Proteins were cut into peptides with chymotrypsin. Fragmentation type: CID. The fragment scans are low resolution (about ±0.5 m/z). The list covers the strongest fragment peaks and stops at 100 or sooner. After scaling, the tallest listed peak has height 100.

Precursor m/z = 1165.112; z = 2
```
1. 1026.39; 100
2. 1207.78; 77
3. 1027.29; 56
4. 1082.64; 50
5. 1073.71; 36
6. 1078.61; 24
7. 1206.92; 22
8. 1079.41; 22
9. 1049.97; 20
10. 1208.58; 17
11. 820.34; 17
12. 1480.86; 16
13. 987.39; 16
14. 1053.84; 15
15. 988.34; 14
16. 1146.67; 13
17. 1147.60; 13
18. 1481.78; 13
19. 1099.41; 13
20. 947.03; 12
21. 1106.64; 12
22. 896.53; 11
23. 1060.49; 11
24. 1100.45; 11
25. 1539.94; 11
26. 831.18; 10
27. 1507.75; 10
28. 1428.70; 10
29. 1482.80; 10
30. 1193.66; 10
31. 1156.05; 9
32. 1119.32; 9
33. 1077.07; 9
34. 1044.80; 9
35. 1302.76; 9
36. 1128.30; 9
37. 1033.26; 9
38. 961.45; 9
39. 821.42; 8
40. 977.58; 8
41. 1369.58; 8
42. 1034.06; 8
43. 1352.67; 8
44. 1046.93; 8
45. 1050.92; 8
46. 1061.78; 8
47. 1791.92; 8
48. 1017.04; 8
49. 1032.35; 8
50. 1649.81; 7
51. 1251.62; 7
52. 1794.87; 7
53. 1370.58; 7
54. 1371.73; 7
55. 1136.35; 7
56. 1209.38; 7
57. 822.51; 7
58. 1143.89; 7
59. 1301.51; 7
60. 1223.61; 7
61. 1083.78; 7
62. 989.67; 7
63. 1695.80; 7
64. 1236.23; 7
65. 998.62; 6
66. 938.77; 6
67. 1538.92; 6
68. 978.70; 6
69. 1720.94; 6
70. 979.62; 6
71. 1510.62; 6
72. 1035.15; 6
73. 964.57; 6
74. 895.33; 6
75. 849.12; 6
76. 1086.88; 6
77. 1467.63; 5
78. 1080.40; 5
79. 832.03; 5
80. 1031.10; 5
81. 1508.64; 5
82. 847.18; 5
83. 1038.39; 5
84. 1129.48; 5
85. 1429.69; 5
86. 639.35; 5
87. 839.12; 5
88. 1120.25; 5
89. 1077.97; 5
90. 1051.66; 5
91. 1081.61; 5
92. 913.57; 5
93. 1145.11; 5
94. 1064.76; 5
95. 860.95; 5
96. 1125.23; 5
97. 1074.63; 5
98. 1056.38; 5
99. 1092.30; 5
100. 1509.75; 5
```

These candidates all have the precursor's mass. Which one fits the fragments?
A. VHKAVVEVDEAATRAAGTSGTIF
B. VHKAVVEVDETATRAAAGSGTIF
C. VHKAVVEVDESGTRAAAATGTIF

C

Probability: 99%
Ion assignments: 896.53 b18++ | 961.45 y10-NH3+ | 977.58 b9+ | 1026.39 b21++ | 1073.71 b22-H2O++ | 1078.61 a10+ | 1082.64 b22++ | 1106.64 b10+ | 1156.05 precursor-H2O++ | 1193.66 b11+ | 1223.61 y13+ | 1352.67 y14+ | 1467.63 y15+ | 1507.75 b14+ | 1508.64 b14+ isotope | 1649.81 b16+ | 1695.80 y17+ | 1720.94 b17+ | 1791.92 b18+ | 1794.87 y18+